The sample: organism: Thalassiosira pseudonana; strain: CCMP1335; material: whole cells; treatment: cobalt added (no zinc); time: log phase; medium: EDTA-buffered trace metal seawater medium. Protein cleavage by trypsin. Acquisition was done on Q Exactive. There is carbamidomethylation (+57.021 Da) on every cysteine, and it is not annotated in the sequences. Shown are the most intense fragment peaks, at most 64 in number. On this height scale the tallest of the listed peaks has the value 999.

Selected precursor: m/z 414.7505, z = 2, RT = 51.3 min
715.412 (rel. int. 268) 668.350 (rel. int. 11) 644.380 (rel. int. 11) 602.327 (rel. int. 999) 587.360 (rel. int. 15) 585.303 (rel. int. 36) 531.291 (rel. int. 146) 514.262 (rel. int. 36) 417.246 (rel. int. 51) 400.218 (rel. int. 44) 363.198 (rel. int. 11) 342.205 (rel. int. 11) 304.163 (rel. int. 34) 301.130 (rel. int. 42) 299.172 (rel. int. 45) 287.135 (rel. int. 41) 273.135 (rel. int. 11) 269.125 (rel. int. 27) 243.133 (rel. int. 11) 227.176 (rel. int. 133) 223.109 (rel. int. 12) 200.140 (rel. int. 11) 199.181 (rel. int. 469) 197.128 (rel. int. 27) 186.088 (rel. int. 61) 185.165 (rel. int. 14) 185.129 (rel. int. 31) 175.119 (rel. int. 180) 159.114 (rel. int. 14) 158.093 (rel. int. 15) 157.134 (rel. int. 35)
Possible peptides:
1) LLANLER (confidence 0.99)
Formula: C36H65N11O11
Calculated monoisotopic mass: 827.4865 Da
Precursor mass error: -0.1 ppm
Bonds covered: 6 of 6
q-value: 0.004
Precursor neutral mass: 827.486 Da
Fragment ions: 175.119 = y1+; 304.163 = y2+; 417.246 = y3+; 531.291 = y4+; 602.327 = y5+; 715.412 = y6+; 227.176 = b2+; 158.093 = y1-NH3+; 287.135 = y2-NH3+; 400.218 = y3-NH3+; 514.262 = y4-NH3+; 585.303 = y5-NH3+; 199.181 = a2+; 157.134 = internal LA-CO; 185.129 = internal LA; 186.088 = internal AN; 243.133 = internal LE; 299.172 = internal LAN